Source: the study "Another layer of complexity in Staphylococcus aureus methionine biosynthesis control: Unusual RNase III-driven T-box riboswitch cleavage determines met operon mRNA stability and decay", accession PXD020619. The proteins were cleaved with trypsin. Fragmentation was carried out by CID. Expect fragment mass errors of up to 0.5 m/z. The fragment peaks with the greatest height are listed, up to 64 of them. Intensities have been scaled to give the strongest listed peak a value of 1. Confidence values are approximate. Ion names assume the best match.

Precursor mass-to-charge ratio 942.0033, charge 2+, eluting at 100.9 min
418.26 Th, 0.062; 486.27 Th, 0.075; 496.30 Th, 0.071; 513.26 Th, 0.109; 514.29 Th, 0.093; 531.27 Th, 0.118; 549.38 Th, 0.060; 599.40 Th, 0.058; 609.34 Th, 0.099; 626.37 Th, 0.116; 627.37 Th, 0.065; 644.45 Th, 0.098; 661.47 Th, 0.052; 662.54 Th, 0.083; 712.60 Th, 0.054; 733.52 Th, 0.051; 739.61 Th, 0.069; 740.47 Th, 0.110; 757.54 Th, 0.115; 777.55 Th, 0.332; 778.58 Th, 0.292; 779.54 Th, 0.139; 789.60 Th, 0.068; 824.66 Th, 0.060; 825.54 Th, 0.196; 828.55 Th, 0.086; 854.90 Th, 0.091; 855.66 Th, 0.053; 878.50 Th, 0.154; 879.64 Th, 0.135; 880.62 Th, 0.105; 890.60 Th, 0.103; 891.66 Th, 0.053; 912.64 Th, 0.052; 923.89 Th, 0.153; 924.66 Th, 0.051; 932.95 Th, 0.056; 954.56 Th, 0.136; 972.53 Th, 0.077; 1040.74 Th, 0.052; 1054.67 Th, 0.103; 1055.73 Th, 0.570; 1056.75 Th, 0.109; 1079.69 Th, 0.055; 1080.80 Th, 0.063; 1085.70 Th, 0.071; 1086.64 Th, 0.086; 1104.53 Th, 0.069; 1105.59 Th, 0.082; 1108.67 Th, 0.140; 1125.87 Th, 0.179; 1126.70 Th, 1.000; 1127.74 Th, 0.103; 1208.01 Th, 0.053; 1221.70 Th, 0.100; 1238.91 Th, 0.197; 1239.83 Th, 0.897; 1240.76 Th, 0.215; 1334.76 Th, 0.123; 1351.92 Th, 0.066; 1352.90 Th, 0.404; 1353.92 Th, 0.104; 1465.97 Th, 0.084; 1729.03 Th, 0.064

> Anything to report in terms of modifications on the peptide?
Yes. Modification entry: a heavy SILAC label on K14 and a heavy SILAC label on K16.

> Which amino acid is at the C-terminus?
K (lysine).

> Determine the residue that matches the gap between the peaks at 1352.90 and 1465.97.
Between the peaks lies a gap of 113.07, matching leucine or isoleucine (L/I), for which the residue mass is 113.08.

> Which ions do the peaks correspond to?
y4: 549.38
y5: 662.54
y6: 825.54
y7: 954.56
y8: 1055.73
y9: 1126.70
y10: 1239.83
y11: 1352.90
y12: 1465.97
y12(2+): 733.52
b4: 418.26
b5: 531.27
b6: 644.45
b7: 757.54
b8: 828.55
b11: 1221.70
b12: 1334.76
b15: 1729.03
y9-18: 1108.67
b5-18: 513.26
b6-18: 626.37
b7-18: 739.61
b7-17: 740.47
b9-17: 912.64
b10-18: 1040.74
y8+i: 1056.75
y9+i: 1127.74
y10+i: 1240.76
y11+i: 1353.92

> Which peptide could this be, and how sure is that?
  SSNELLLATEYLEK[+8.0142]EK[+8.0142] (high)

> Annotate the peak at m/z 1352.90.
At m/z 1352.90 the ion is y11, which denotes the last 11 residues (LLATEYLEKEK), charge 1+.

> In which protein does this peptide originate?
Transcription termination/antitermination protein NusA (nusA, A0A0H3K8E2), residues 2 to 17.

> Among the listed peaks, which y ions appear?
y4, y5, y6, y7, y8, y9, y10, y11 and y12.